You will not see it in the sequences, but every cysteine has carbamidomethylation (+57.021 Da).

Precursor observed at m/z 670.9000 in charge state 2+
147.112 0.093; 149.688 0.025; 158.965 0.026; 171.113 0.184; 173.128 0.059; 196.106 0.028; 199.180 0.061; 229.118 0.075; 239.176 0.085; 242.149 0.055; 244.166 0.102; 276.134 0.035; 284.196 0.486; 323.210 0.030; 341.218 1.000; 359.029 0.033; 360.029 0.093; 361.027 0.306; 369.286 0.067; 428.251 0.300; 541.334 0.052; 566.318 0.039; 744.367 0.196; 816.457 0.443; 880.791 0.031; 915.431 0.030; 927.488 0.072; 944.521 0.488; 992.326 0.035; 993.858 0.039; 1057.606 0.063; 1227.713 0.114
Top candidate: IGLIQFQISPPK, very high, 99%
Calculated mass: 1339.7864 Da
Error: -0.7 ppm
Cleavages seen: 10 of 11
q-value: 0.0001
Source protein: T-complex protein 1 subunit delta (cct-4, P47208)
Residues: 246-257
Protein's organism: Caenorhabditis elegans
Measured neutral mass: 1339.785 Da
Fragment matches: y3 341.218 | y8 944.521 | b3 284.196 | y7 816.457 | y4 428.251 | b2 171.113 | y11 1227.713 | y2 244.166 | y1 147.112 | y8-NH3 927.488 | y9 1057.606 | int IQ 242.149 | y5 541.334 | int QF 276.134 | y3-H2O 323.210

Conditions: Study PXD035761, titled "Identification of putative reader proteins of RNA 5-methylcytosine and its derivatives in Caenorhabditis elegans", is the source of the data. The biological source of the sample is Caenorhabditis elegans. Sample conditions: material: whole worm lysate, RNA bait pulldown; time: gravid adult; medium: NGM plates with E. coli HB101. Cleaved with trypsin. Data were collected on Q Exactive. Charge deconvolution was applied to those fragments whose charge was readable.